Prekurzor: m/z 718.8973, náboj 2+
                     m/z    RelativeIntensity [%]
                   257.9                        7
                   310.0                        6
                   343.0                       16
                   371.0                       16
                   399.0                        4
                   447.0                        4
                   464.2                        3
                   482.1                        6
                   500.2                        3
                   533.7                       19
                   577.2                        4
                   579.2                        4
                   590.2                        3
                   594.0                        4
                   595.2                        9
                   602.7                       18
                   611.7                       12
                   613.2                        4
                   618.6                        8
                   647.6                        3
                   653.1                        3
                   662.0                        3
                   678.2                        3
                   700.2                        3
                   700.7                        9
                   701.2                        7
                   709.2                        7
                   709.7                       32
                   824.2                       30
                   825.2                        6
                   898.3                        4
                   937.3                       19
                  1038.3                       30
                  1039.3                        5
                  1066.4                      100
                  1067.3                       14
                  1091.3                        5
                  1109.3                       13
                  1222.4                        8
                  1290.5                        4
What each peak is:
y5: 579.2
y6 +V: 678.2
y8 +GY: 898.3
y10 +PA: 1066.4
y10++: 533.7
y11++ +I: 590.2
y12++ +G: 618.6
b3 +SLG: 257.9
b4 +I: 371.0
y7-NH3: 824.2
a4: 343.0
precursor-H2O++: 709.7
y7-NH3 M+1: 825.2
y10 M+1: 1067.3
Likeliest peptide: SLGIPAGYVSGFLR
Match confidence: fairly high
Alternatives: none found
Calculated mass: 1435.7823 Da
Intensity explained: 57%
Bond coverage: 6 of 13

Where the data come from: Organism of origin: Rhizobium cf. leguminosarum. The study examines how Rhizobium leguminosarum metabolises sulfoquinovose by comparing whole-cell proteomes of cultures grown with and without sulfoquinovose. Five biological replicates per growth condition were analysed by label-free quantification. Recorded for this sample: material: whole cell lysate; treatment: sulfoquinovose. Digest: trypsin. Acquisition: CID on LTQ Orbitrap Elite. Expect fragment mass errors of up to 0.5 m/z.